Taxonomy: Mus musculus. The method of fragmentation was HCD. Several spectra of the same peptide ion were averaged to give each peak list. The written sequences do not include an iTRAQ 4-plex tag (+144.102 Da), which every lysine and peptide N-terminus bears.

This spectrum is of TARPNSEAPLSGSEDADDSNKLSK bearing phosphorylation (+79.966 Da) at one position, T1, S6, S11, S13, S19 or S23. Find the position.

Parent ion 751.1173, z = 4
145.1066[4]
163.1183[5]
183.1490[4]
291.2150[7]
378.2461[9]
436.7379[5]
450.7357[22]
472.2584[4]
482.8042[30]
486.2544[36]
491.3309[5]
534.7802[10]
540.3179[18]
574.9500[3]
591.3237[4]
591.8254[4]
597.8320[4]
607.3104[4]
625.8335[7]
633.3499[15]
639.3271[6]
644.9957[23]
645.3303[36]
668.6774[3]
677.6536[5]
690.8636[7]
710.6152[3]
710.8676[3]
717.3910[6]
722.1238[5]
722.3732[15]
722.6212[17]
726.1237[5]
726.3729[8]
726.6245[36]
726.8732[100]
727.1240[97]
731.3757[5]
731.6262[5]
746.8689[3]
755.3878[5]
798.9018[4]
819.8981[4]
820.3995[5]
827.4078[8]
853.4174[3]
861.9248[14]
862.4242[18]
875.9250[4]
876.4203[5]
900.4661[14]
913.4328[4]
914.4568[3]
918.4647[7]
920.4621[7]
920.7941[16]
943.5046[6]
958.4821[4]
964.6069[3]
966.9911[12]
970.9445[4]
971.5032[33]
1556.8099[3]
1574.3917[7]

The site turns out to be S11: TARPNSEAPLS[+79.9663]GSEDADDSNKLSK. Take y12++ at 798.9018 and y13++ at 827.4078: this evidence fits S11 and not S13. There is a fit between b7++ at 450.7357, b8++ at 486.2544 and b8 at 971.5032 and S11, and none between b7++ at 450.7357, b8++ at 486.2544 and b8 at 971.5032 and S6. y6++ at 482.8042, y7++ at 540.3179 and y9++ at 633.3499 will fit S11 but will not fit S19.

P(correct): 0.98
Fragment matches: 726.8732 [parent-H3PO4++++ M+1] | 727.1240 [parent-H3PO4++++ M+2] | 726.6245 [parent-H3PO4++++] | 486.2544 [b8++] | 971.5032 [b8] | 482.8042 [y6++] | 450.7357 [b7++] | 862.4242 [y14-H3PO4++ M+1] | 540.3179 [y7++] | 633.3499 [y9++] | 900.4661 [b7] | 861.9248 [y14-H3PO4++] | 966.9911 [y16-H3PO4++] | 534.7802 [b9++] | 378.2461 [y2] | 827.4078 [y13++] | 918.4647 [y15-H3PO4++] | 291.2150 [y1] | 625.8335 [b11-H3PO4++] | 690.8636 [y10++] | 943.5046 [a8] | 820.3995 [b15-H3PO4++ M+1] | 491.3309 [y3] | 755.3878 [y11++] | 677.6536 [y16+++] | 798.9018 [y12++] | 819.8981 [b15-H3PO4++] | 591.8254 [b10++ M+1] | 597.8320 [y8++] | 591.3237 [b10++] | 145.1066 [cleaved tag] | 964.6069 [y6]